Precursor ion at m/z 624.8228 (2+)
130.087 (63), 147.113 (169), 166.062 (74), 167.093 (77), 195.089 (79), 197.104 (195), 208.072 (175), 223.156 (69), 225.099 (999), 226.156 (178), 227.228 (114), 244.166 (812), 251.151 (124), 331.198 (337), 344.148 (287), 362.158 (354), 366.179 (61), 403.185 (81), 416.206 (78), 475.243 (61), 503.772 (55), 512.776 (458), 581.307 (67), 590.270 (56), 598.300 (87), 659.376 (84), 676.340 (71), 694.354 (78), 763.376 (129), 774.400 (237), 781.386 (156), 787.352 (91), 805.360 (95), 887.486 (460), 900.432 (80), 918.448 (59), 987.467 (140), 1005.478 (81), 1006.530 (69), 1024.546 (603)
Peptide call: SHHLDNTLSPK (99%)
Modified residues: none
Calculated mass: 1247.6258 Da
Matched intensity: 85%
Cleavages seen: 9 of 10
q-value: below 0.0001
Organism: Danio rerio
Precursor neutral mass: 1247.631 Da
Fragment ions:
130.087 63 y1-NH3
147.113 169 y1
166.062 74 none
167.093 77 none
195.089 79 none
197.104 195 a2
208.072 175 none
223.156 69 int(HL-CO)
225.099 999 b2
226.156 178 y2-H2O
227.228 114 none
244.166 812 y2
251.151 124 int(HL)
331.198 337 y3
344.148 287 b3-H2O
362.158 354 b3
366.179 61 int(HLD)
403.185 81 b7^2+
416.206 78 none
475.243 61 b4
503.772 55 y9-H2O^2+
512.776 458 y9^2+
581.307 67 y10^2+
590.270 56 b5
598.300 87 none
659.376 84 y6
676.340 71 none
694.354 78 none
763.376 129 none
774.400 237 y7
781.386 156 none
787.352 91 b7-H2O
805.360 95 b7
887.486 460 y8
900.432 80 b8-H2O
918.448 59 b8
987.467 140 b9-H2O
1005.478 81 b9
1006.530 69 y9-H2O
1024.546 603 y9

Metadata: Sample species: Danio rerio. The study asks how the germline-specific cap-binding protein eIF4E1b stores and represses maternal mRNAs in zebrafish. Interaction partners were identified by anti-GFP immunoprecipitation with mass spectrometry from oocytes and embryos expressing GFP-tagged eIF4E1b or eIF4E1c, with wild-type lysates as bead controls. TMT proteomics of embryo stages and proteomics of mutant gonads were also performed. Proteins were subjected to digestion with trypsin. Precursor fragmentation: HCD.